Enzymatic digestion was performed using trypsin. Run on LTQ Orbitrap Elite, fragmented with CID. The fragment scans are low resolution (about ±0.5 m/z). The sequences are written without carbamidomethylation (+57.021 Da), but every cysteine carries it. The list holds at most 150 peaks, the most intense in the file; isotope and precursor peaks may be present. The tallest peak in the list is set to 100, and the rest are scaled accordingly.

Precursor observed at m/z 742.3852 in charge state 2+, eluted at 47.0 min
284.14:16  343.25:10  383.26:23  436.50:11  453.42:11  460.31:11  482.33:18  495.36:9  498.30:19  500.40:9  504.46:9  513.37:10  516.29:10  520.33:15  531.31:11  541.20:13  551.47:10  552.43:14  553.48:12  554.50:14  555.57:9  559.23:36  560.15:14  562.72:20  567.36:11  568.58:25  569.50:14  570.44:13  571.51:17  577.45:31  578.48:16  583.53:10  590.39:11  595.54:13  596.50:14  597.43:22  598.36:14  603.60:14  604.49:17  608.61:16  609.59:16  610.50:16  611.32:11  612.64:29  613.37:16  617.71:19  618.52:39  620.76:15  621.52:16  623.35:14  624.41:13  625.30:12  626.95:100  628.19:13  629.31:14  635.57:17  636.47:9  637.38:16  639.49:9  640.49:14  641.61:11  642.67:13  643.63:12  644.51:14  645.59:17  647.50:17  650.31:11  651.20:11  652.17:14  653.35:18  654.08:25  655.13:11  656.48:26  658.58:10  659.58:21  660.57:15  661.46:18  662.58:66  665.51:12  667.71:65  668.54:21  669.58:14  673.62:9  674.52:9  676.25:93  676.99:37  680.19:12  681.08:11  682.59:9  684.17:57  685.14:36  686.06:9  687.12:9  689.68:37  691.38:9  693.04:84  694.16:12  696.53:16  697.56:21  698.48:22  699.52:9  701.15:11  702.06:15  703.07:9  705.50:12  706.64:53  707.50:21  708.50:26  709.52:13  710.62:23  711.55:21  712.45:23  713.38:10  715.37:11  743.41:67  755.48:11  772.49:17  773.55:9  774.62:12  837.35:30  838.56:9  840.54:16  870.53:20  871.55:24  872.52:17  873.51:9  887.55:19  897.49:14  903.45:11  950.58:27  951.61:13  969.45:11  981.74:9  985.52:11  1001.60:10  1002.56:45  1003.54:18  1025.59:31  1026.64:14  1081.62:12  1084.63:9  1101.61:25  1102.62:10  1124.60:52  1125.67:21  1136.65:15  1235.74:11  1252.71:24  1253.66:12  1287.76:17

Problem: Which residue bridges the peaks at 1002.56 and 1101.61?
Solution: For a gap of 99.05, the match is valine (V), with residue mass 99.07.

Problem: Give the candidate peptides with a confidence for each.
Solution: {"VPWVDDKGQVQVN": "90%"}

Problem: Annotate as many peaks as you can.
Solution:
772.49 → y7+
887.55 → y8+
1002.56 → y9+
1101.61 → y10+
1287.76 → y11+
693.04 → y12++
383.26 → b3+
482.33 → b4+
597.43 → b5+
712.45 → b6+
840.54 → b7+
897.49 → b8+
1025.59 → b9+
1124.60 → b10+
1252.71 → b11+
626.95 → b11++
644.51 → y6+ or y11++
713.38 → b6+ isotope
773.55 → y7+ isotope
1003.54 → y9+ isotope
1026.64 → b9+ isotope
1102.62 → y10+ isotope
1125.67 → b10+ isotope
1253.66 → b11+ isotope

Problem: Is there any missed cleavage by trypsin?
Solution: 1, on the C-terminal side of K7.

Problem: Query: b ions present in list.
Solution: b3, b4, b5, b6, b7, b8, b9, b10 and b11.